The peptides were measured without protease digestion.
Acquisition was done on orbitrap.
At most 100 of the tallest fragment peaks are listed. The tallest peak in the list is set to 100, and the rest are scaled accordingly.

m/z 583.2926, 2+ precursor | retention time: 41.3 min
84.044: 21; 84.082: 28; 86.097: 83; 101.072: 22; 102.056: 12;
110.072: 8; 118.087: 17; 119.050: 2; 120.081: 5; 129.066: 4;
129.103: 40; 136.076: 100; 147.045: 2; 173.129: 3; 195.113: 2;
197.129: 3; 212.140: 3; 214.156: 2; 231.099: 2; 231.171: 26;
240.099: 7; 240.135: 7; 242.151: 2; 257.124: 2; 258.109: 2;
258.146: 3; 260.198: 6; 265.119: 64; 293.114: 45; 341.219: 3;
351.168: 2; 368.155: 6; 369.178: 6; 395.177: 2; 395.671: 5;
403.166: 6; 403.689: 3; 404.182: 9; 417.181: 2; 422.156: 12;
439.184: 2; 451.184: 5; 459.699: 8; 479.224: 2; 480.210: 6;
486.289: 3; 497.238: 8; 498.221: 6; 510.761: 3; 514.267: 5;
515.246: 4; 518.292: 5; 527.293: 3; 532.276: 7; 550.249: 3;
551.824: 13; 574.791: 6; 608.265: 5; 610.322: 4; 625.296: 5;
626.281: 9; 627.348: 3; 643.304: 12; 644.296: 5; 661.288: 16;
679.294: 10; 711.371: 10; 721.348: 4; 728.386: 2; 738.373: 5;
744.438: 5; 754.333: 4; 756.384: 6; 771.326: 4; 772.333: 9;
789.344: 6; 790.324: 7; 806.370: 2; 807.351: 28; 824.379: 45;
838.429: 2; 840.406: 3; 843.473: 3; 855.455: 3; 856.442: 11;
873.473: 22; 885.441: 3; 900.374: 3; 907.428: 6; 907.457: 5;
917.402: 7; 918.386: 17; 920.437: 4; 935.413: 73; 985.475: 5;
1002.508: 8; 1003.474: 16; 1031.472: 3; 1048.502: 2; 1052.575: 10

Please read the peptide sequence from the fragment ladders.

With m/z 583.2926 and charge 2+, the precursor has a neutral mass of 1164.571 Da.

Reading from the C-terminal end, the y series starts at water plus a proton (19.018):
y1 118.087: +99.069 = V
y2 231.171: +113.084 = L/I
y? 744.438: +513.267 = a gap of unknown composition
y? 873.473: +129.035 = E
y? 1002.508: +129.035 = E
Step from the last y ion to MH+: 163.07 = Y

b ions, from the N-terminus, starting at a proton (1.007):
b2 293.114: +292.107 = a gap that could be E + Y
b3 422.156: +129.042 = E
b4 550.249: +128.093 = K
b5 679.294: +129.045 = E
b6 807.351: +128.057 = Q
b7 935.413: +128.062 = Q
b8 1048.502: +113.089 = L/I
Delta (MH+ - H2O - last b): 99.07 = V

The matched sequence, YEEKEQQLV, has a theoretical mass of 1164.566 Da. The steps do not tell L from I, so the letters chosen there are not shown by the ladders.

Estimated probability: 99%
Interpreted peaks: imm. E-18 = 84.044; imm. K-17 = 84.082; imm. L/I = 86.097; imm. Q = 101.072; imm. E = 102.056; y1 = 118.087; imm. Y = 136.076; internal-QL-28 = 214.156; y2 = 231.171; internal-EQ-18 = 240.099; internal-EK-18 = 240.135; internal-QL = 242.151; internal-QQ = 257.124; internal-EQ = 258.109; internal-EK = 258.146; a2 = 265.119; b2 = 293.114; y3-18 = 341.219; b6-18(2+) = 395.177; b6-17(2+) = 395.671; b6(2+) = 404.182; b3 = 422.156; b7-17(2+) = 459.699; internal-KEQQ = 514.267; internal-EKEQ = 515.246; b4 = 550.249; b5-18 = 661.288; b5 = 679.294; y6 = 744.438; b6-18 = 789.344; b6-17 = 790.324; b6 = 807.351; y7-18 = 855.455; y7-17 = 856.442; y7 = 873.473; b7-18 = 917.402; b7-17 = 918.386; b7 = 935.413; y8-17 = 985.475; y8 = 1002.508; b8-17 = 1031.472; b8 = 1048.502